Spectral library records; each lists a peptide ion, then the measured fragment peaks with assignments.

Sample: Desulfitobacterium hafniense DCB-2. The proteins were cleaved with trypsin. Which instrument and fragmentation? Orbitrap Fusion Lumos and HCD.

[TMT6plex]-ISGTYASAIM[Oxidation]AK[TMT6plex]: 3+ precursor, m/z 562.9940
[136.077,0.624] "imm. Y", [141.067,0.042] "int(GT-H2O)", [157.135,0.063], [159.078,0.038] "int(GT)", [180.104,0.148]
[184.110,0.024], [191.087,0.038], [212.105,0.024], [230.173,0.323] "cleaved tag", [261.130,0.027] "int(IM[Oxidation])"
[265.682,0.169] "y3-CH4SO++", [271.682,0.027], [297.681,0.064] "y3++", [304.133,0.117], [315.263,0.081] "a1+"
[322.224,0.062] "y4-CH4SO++", [343.258,0.152] "b1+", [353.215,0.039], [354.224,0.027] "y4++", [367.212,0.074]
[376.218,0.032], [376.280,0.541] "y1+", [411.736,0.048], [430.291,0.082] "b2+", [437.242,0.040]
[446.248,0.084], [446.315,0.025], [447.318,0.961] "y2+", [455.253,0.029], [457.303,0.114]
[467.769,0.055], [481.766,0.023], [487.314,0.154] "b3+", [503.332,0.134], [529.354,0.024]
[530.356,0.937] "y3-CH4SO+", [544.336,0.078], [560.367,0.164] "a4+", [570.352,0.278] "b4-H2O+", [579.332,0.024]
[587.379,0.023], [588.362,1.000] "b4+", [594.355,0.502] "y3+", [643.442,0.265] "y4-CH4SO+", [707.400,0.024]
[707.441,0.102] "y4+", [714.480,0.070] "y5-CH4SO+", [723.432,0.200] "a5+", [733.417,0.092] "b5-H2O+", [751.427,0.770] "b5+"
[778.478,0.026] "y5+", [794.470,0.061] "a6+", [801.512,0.074] "y6-CH4SO+", [820.449,0.024], [822.465,0.435] "b6+"
[865.510,0.033] "y6+", [881.503,0.082] "a7+", [891.488,0.537] "b7-H2O+", [909.498,0.425] "b7+", [934.531,0.037]
[952.541,0.093] "a8+", [962.525,0.147] "b8-H2O+", [980.536,0.297] "b8+", [1093.622,0.023] "b9+"
Confidence: confident

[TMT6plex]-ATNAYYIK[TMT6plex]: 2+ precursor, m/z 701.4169
[110.072,0.032], [136.077,0.116] "imm. Y", [146.061,0.030], [158.094,0.038] "int(NA-CO)", [169.099,0.023]
[173.151,0.056], [175.120,0.065], [176.161,0.076], [178.251,0.164], [183.151,0.022]
[186.089,0.022] "int(NA)", [186.155,0.067], [188.161,0.108], [213.067,0.023], [216.100,0.042] "int(TN)"
[218.152,0.025], [229.169,0.035], [230.163,0.022], [230.172,1.000] "cleaved tag", [255.147,0.045]
[273.215,0.160] "a1+", [287.138,0.060] "int(TNA)", [301.210,0.238] "b1+", [316.222,0.031], [329.242,0.025]
[331.237,0.026], [344.216,0.064], [349.154,0.026] "int(NAY)", [358.232,0.026], [374.264,0.070] "a2+"
[376.279,0.297] "y1+", [401.238,0.024], [402.259,0.115] "b2+", [418.265,0.030], [449.802,0.037]
[457.301,0.032], [463.798,0.024], [488.307,0.074] "a3+", [489.365,0.161] "y2+", [516.303,0.268] "b3+"
[559.345,0.122] "a4+", [585.360,0.024], [587.340,0.307] "b4+", [652.429,0.170] "y3+", [692.411,0.024] "precursor-H2O++"
[716.405,0.023], [722.410,0.151] "a5+", [750.405,0.300] "b5+", [815.494,0.105] "y4+", [817.439,0.055]
[885.475,0.081] "a6+", [886.531,0.052] "y5+", [913.469,0.224] "b6+", [1000.576,0.041] "y6+", [1026.553,0.046] "b7+"
[1101.626,0.041] "y7+", [1172.659,0.032], [1225.682,0.045], [1229.685,0.023], [1243.699,0.141]
[1246.710,0.033], [1247.708,0.041], [1343.681,0.037], [1344.685,0.052]
Confidence: confident

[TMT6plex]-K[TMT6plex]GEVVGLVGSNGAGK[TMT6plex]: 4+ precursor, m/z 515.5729
[136.077,0.072], [144.078,0.024] "int(NG-CO)", [145.062,0.025] "int(GS)", [157.099,0.036] "int(VG)", [172.073,0.040] "int(NG)"
[196.074,0.025], [198.089,0.028], [202.084,0.024] "int(SN)", [230.173,0.192] "cleaved tag", [241.096,0.032] "int(GSN-H2O)"
[248.183,0.033], [248.646,0.081], [259.107,0.037] "int(GSN)", [273.215,0.024], [285.122,0.054]
[316.129,0.028] "int(GSNG)", [319.115,0.028], [324.134,0.036], [342.145,0.040], [345.201,0.144]
[373.257,0.054], [376.280,0.167] "y1+", [387.254,0.241] "b3++", [422.792,0.134], [432.300,0.029]
[433.302,1.000] "y2+", [436.789,0.218] "b4++", [443.287,0.028], [472.326,0.080], [486.324,0.234] "b5++"
[492.840,0.038], [496.285,0.068], [500.837,0.026], [504.340,0.174] "y3+", [513.313,0.029]
[519.318,0.058], [530.320,0.063], [531.197,0.023], [557.380,0.310], [561.362,0.217] "y4+"
[569.303,0.034], [570.878,0.064], [571.378,0.915] "b7++", [600.390,0.146], [606.915,0.041]
[620.912,0.241] "b8++", [629.389,0.032], [640.369,0.038], [649.424,0.216] "b9++", [658.380,0.034] "y5-NH3+"
[675.407,0.038] "y5+", [683.935,0.075] "b10-H2O++", [692.940,0.042] "b10++", [693.429,0.057], [693.924,0.125]
[695.428,0.112], [773.502,0.044] "b3+", [802.435,0.068] "y7-NH3+", [872.571,0.042] "b4+", [971.638,0.034] "b5+"
[1028.663,0.116] "b6+", [1042.646,0.025], [1045.653,0.023], [1141.747,0.051] "b7+"
Confidence: confident